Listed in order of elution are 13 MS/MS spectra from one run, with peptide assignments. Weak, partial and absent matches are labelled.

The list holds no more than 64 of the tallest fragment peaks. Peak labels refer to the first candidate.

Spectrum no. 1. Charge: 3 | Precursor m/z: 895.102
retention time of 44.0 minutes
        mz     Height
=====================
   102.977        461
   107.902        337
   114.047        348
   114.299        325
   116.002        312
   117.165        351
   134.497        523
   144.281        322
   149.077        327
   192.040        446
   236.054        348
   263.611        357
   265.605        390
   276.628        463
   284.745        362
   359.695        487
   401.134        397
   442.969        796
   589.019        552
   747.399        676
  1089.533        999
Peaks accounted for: b(11) 1089.533, y(6) 747.399
Rank 1: TEGGTTVTVKDDQVYPMNPPKYDK
Match probability: 60%

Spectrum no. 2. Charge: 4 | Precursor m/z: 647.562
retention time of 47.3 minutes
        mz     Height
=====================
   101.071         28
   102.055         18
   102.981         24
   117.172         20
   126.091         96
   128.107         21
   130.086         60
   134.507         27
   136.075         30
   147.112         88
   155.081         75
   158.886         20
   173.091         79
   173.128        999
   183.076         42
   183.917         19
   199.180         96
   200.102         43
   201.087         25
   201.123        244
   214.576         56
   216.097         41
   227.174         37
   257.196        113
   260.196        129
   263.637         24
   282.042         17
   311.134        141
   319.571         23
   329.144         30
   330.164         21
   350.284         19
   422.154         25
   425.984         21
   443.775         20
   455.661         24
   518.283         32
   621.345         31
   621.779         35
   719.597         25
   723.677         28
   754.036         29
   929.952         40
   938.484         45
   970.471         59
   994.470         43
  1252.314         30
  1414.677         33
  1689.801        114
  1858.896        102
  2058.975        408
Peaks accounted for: a(2) 173.128, y(16) 2058.975, b(2) 201.123, internal EAQ-H2O 311.134, y(2) 260.196, y(14) 1858.896, Imm-K(ac)-NH3 126.091, y(1) 147.112, internal EA-CO 173.091, y(1)-NH3 130.086, y(7) 938.484, internal AQ 200.102, y(15) 2+ 994.470, internal EA-H2O 183.076, internal SQ 216.097, y(14) 2+ 929.952, y(4) 518.283, Imm-Y 136.075, internal EAQ 329.144, Imm-Q 101.071, internal EA 201.087, internal YEE 422.154, b(3) 330.164, Imm-E 102.055
Rank 1: SLEAQAEK[Acetyl]YSQKEDKYEEEIK
Match probability: 60%
Other possibilities: SLEAQAEKYSQK[Acetyl]EDKYEEEIK (confidence 25%)

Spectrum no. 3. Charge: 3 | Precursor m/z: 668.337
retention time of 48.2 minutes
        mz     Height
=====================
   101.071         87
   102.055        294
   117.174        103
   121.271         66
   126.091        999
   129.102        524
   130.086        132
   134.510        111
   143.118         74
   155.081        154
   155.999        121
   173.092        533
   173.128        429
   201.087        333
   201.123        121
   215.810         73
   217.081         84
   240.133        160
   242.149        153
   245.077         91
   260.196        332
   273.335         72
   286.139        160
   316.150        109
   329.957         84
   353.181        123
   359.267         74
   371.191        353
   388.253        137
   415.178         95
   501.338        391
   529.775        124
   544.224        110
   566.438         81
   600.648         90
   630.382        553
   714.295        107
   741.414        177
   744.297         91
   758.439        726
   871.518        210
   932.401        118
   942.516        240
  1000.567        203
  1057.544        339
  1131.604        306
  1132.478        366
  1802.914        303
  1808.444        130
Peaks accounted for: Imm-K(ac)-NH3 126.091, y(6) 758.439, y(5) 630.382, y(1)-H2O 129.102, b(9) 1132.478, internal ELQ 371.191, Imm-E 102.055, y(7) 871.518, y(8) 1000.567, y(6)-NH3 741.414, y(1)-NH3 130.086, internal ELQ-H2O 353.181, y(2)-NH3 201.123, b(2) 245.077, Imm-Q 101.071, a(2) 217.081, Imm-K(ac) 143.118
Rank 1: DEEKMELQEIQLK[Acetyl]EAK
Match probability: 45%
Other possibilities: DEEKMEIQEIQLK[Acetyl]EAK (confidence 45%)

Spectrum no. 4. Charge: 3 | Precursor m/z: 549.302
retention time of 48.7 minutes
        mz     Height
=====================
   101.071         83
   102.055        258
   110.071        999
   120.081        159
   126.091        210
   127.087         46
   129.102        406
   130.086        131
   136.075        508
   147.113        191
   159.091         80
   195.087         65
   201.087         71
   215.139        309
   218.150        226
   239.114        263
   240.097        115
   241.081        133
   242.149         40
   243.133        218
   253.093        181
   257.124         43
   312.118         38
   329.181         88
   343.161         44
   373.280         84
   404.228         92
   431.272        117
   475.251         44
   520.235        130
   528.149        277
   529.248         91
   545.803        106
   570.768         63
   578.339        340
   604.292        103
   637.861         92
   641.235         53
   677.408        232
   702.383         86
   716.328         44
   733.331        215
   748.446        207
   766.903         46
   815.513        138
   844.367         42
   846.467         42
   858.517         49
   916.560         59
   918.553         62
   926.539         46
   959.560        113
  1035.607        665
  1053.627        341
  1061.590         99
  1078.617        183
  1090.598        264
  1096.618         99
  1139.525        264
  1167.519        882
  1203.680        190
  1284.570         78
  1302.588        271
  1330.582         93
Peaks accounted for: y(1)-H2O 129.102, y(5) 578.339, a(2) 215.139, y(10) 1090.598, Imm-E 102.055, y(6) 677.408, b(2) 243.133, Imm-K(ac)-NH3 126.091, y(7) 748.446, y(1) 147.113, y(11) 1203.680, Imm-F 120.081, y(1)-NH3 130.086, y(4) 431.272, y(10) 2+ 545.803, y(12) 2+ 637.861, y(13) 2+ 702.383, y(8) 918.553, y(14) 2+ 766.903, internal GDK[Acetyl] 343.161, internal ALG 242.149
Rank 1: IEEALGDK[Acetyl]AVFAGRK
Match probability: 99%
Probable co-eluting peptide: HDC[Carbamidomethyl]DLLREQYEEEQEAK (4+), giving y(2) 218.150, b(2) 253.093, y(4) 475.251, b(4) 528.149, y(5) 604.292, b(5) 641.235, y(6) 733.331, b(9) 1167.519, b(10) 1330.582

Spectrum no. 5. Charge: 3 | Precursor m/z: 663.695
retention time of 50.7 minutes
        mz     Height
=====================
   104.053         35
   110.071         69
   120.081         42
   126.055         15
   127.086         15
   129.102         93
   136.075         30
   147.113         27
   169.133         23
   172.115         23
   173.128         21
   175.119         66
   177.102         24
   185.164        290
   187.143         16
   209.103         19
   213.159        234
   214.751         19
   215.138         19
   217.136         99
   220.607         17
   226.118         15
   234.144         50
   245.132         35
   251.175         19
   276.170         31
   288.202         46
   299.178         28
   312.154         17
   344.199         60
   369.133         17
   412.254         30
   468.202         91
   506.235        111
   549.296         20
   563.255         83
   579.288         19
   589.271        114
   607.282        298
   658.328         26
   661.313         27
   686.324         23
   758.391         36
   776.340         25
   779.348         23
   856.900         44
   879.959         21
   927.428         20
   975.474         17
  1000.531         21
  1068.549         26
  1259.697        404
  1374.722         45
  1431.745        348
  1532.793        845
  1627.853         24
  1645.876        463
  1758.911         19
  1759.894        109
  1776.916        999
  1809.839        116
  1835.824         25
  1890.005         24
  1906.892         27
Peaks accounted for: y(16) 1776.916, y(14) 1532.793, y(15) 1645.876, y(11) 1259.697, y(13) 1431.745, a(2) 185.164, b(2) 213.159, y(16)-NH3 1759.894, internal IM-CO 217.136, y(1) 175.119, b(3) 344.199, y(12) 1374.722, y(14)-NH3 2+ 758.391, internal IM 245.132, Imm-M 104.053, y(15)-H2O 1627.853, y(17) 1890.005, y(16)-H2O 2+ 879.959, y(9)-NH3 1000.531, y(15) 3+ 549.296, internal IT 215.138, y(16)-H2O 1758.911, internal IT-CO 187.143
Rank 1: VIMITGDNKGTAIAIC[Carbamidomethyl]RR
Match probability: 90%

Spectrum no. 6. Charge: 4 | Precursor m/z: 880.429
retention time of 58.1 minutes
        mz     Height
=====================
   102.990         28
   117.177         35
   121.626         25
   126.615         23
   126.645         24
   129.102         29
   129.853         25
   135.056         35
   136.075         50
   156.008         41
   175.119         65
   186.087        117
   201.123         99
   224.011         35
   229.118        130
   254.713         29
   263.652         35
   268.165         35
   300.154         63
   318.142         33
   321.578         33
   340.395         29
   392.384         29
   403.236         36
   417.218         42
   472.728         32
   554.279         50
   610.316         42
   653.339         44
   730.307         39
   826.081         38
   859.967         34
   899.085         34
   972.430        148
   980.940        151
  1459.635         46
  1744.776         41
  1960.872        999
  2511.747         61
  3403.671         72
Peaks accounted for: y(19) 1960.872, y(19) 2+ 980.940, y(19)-NH3 2+ 972.430, b(2) 186.087, y(1) 175.119, y(5) 554.279, Imm-Y 136.075, y(6) 653.339, y(4) 417.218, y(14) 2+ 730.307, internal PGL 268.165
Rank 1: GQVLK[Acetyl]HVNGQDQIVPGLYAC[Carbamidomethyl]GEAAC[Carbamidomethyl]ASVHGANR
Match probability: 60%

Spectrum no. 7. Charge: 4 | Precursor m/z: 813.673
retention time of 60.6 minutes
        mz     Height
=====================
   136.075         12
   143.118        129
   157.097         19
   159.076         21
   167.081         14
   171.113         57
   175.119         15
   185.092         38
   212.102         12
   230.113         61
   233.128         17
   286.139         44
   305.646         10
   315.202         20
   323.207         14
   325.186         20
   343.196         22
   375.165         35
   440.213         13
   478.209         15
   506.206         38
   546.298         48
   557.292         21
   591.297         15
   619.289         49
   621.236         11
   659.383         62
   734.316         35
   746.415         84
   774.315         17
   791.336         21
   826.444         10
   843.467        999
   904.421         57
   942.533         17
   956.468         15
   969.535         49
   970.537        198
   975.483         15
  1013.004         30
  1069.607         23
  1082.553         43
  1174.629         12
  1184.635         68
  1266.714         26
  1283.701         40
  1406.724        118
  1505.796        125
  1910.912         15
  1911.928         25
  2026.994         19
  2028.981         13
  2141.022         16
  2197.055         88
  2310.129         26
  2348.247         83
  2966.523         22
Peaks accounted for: y(7) 843.467, a(2) 143.118, b(21) 2197.055, y(6) 746.415, y(22) 2348.247, y(5) 659.383, b(8) 904.421, b(2) 171.113, internal PYNML 619.289, y(4) 546.298, b(3) 286.139, internal PS 185.092, internal PYNM 506.206, internal PYN 375.165, y(11) 1266.714, b(22) 2310.129, y(27) 2966.523, b(7) 791.336, internal PNL 325.186, internal PS-CO 157.097, b(7)-NH3 774.315, y(8) 942.533, y(1) 175.119, internal PS-H2O 167.081, internal PPK 323.207, internal DPNL 440.213, Imm-Y 136.075, internal PN 212.102, y(22) 2+ 1174.629, y(7)-NH3 826.444
Rank 1: GLDPYNMLPPKAASGTKEDPNLVPSISNK[Acetyl]R
Match probability: 90%
Probable co-eluting peptide: TGAIVDVPVGEELLGR (2+), giving b(2) 159.076, b(3) 230.113, b(4) 343.196, b(6) 557.292, y(9) 969.535

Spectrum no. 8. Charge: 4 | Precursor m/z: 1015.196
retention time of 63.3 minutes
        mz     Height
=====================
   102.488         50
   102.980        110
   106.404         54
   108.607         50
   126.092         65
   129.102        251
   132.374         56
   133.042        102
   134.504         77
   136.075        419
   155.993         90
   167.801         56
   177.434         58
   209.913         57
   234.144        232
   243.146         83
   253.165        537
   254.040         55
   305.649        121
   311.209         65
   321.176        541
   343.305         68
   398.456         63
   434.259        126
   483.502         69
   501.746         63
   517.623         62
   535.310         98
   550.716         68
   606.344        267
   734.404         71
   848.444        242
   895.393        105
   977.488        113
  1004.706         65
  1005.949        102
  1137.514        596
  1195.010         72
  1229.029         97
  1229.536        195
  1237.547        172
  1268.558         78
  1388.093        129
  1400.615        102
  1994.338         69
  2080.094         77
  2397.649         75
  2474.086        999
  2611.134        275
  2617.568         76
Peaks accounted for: y(10) 1137.514, y(3) 321.176, Imm-Y 136.075, y(6) 606.344, y(1)-H2O 129.102, y(8) 848.444, y(2) 234.144, b(21) 2+ isotope 1229.536, y(4) 434.259, y(9) 977.488, Imm-C(cam) 133.042, y(5) 535.310, b(21) 2+ 1229.029, y(11) 1268.558, y(7) 734.404, b(9) 2+ 550.716, Imm-K(ac)-NH3 126.092
Rank 1: VNKEC[Carbamidomethyl]C[Carbamidomethyl]HGDLLEC[Carbamidomethyl]ADDRAELAK[Acetyl]YMC[Carbamidomethyl]ENQATISSK
Match probability: 90%

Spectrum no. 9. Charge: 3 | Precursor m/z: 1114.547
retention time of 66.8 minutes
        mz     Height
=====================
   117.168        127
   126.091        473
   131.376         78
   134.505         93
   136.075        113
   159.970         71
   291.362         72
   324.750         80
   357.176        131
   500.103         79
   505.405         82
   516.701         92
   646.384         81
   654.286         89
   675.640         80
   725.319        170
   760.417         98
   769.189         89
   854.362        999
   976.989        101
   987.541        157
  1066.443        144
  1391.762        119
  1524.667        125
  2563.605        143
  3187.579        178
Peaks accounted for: b(7) 854.362, Imm-K(ac)-NH3 126.091, b(6) 725.319, y(9) 987.541, b(9) 1066.443, internal ADK[Acetyl] 357.176, y(12) 1391.762, Imm-Y 136.075, y(7) 760.417, b(5) 654.286, y(6) 646.384
Rank 1: [Gln->pyro-Glu]-QREEQAEPDGTEVADK[Acetyl]AAYLQNLNSADLLK
Match probability: 90%

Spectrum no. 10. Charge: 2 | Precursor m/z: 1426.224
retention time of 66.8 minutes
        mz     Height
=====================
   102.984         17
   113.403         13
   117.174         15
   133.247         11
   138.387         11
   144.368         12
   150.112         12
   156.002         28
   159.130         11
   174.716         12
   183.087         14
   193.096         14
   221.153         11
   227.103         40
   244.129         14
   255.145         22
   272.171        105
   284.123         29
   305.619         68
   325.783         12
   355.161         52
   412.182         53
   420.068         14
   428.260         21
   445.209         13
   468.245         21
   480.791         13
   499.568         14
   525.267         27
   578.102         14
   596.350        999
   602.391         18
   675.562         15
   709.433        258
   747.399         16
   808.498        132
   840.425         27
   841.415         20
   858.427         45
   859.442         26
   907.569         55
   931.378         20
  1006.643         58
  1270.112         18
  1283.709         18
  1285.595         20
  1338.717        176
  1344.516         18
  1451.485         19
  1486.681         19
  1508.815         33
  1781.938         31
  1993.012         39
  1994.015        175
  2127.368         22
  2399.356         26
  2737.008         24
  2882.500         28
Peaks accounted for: y(6) 596.350, y(7) 709.433, y(13) 1338.717, y(18) 1994.015, y(8) 808.498, y(2) 272.171, y(10) 1006.643, y(9) 907.569, internal GPEQ 412.182, internal PEQ 355.161, b(8) 858.427, internal PE 227.103, y(14) 1508.815, y(16) 1781.938, internal GPE 284.123, b(8)-H2O 840.425, y(2)-NH3 255.145, internal PEQL 468.245, y(4) 428.260, a(2) 193.096
Rank 1: GYLGPEQLPDC[Carbamidomethyl]LK[Acetyl]GC[Carbamidomethyl]DVVVIPAGVPR
Match probability: 90%

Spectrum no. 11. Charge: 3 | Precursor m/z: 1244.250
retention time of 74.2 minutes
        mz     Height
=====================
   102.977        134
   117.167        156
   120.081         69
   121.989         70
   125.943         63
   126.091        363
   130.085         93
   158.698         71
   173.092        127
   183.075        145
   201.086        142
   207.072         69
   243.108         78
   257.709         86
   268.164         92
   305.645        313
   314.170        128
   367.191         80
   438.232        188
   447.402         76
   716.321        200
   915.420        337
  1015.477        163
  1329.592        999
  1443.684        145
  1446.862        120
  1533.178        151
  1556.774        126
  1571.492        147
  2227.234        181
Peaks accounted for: y(12) 1329.592, Imm-K(ac)-NH3 126.091, y(8) 915.420, y(6) 716.321, y(4) 438.232, b(2)-H2O 183.075, b(2) 201.086, b(3) 314.170, a(2) 173.092, y(1)-NH3 130.085, internal NQ 243.108, Imm-F 120.081
Rank 1: EAINQGMDEELERDEK[Acetyl]VFLLGEEVAQYDGAYK
Match probability: 60%

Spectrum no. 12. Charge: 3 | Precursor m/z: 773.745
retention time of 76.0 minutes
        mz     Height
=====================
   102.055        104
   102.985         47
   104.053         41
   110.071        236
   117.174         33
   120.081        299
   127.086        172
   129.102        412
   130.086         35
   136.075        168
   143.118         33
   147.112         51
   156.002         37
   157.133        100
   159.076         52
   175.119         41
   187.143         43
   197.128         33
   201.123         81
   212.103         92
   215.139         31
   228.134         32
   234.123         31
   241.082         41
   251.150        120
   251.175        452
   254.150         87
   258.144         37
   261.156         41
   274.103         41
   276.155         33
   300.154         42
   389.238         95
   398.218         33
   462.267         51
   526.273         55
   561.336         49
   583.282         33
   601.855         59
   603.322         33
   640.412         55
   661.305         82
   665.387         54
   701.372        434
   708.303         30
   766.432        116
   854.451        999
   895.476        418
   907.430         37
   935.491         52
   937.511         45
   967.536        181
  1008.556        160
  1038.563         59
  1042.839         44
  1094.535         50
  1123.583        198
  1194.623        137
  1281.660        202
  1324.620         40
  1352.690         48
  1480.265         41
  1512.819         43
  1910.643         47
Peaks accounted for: b(8) 854.451, y(7) 895.476, y(1)-H2O 129.102, Imm-F 120.081, Imm-H 110.071, y(11) 1281.660, y(9) 1123.583, b(9) 967.536, Imm-Y 136.075, y(8) 1008.556, y(10) 1194.623, b(2) 251.150, y(6) 766.432, Imm-E 102.055, y(3) 389.238, b(10) 1038.563, b(5) 526.273, y(5) 665.387, internal TG 159.076, y(1) 147.112, y(12) 1352.690, internal ADI 300.154, internal SAD 274.103, y(2)-H2O 258.144, y(1)-NH3 130.086, Imm-K(ac) 143.118, b(3) 398.218, y(2) 276.155, internal GK[Acetyl] 228.134
Rank 1: IHFGATGK[Acetyl]LASADIETYLLEK
Match probability: 99%

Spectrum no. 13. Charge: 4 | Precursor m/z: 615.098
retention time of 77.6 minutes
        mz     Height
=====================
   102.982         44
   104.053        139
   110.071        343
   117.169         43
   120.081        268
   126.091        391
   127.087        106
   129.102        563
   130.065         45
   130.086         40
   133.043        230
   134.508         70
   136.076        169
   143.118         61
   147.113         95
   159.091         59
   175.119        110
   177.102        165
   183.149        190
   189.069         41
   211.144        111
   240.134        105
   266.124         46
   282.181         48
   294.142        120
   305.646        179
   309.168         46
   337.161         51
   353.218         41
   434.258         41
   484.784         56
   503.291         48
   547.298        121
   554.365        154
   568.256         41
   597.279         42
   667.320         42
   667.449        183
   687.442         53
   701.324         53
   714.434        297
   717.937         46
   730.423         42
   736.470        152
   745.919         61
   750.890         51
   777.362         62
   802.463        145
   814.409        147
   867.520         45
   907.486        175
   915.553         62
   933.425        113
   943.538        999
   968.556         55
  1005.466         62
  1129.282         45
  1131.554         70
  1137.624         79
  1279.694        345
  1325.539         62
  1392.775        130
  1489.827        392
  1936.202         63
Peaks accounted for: y(8) 943.538, y(14) 1489.827, Imm-K(ac)-NH3 126.091, y(12) 1279.694, Imm-H 110.071, Imm-M 104.053, y(13) 1392.775, internal PIAAGH 547.298, y(1) 175.119, y(10) 1137.624, Imm-K(ac) 143.118, b(9) 2+ 484.784, b(9) 968.556, internal AAGH 337.161, internal PIA 282.181, internal AGH 266.124, b(8) 867.520, b(2) 189.069, internal PIAA 353.218, b(8) 2+ 434.258
Rank 1: MGLKGPLK[Acetyl]TPIAAGHPSMNLLLR
Match probability: 80%
Other possibilities: MGLK[Acetyl]GPLKTPIAAGHPSMNLLLR (confidence 5%)

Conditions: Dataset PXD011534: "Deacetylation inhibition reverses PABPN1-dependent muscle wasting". Taxonomy: Mus musculus. The study asks how reduced PABPN1 levels cause muscle wasting by comparing proteome and acetylome of mouse muscles expressing shRNA against PABPN1 with control muscles. Acetylated peptides were enriched with anti-acetyl-lysine beads and analysed alongside total proteomes. Conditions of this sample: genotype: PABPN1 knockdown (shRNA); extract: acetyl-lysine peptide enrichment. Proteins were subjected to digestion with trypsin. Analysis was carried out on Q Exactive.